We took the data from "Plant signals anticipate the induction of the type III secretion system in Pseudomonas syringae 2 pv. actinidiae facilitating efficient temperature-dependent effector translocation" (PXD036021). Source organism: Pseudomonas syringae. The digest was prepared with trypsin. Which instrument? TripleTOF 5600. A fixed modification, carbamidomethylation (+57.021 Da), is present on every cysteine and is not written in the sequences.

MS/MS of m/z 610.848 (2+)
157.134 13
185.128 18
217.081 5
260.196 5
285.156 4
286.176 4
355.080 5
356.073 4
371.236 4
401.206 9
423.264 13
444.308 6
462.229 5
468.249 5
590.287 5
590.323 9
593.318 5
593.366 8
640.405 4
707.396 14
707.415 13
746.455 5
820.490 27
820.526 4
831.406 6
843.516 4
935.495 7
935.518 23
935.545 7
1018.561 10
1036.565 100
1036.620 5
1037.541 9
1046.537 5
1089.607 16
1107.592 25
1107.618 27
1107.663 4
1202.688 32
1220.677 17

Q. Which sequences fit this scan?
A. IATDLNGLYLK
Confidence in the match: very strong, 99%

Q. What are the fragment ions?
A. y9 1036.565; y7 820.490; y10 1107.592; y8 935.518; b2 185.128; y10-H2O 1089.607; a2 157.134; y3 423.264; y6 707.415; y9-H2O 1018.561; b4 401.206; y5 593.366; int(TD) 217.081; y2 260.196; int(LNG) 285.156; b3 286.176

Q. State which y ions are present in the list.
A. y2, y3, y5, y6, y7, y8, y9 and y10.

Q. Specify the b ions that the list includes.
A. b2, b3 and b4.

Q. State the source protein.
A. Uncharacterized protein (GIV53_01480, A0A9Q4A0P4), residues 110 to 120 (shared; other genes: 3).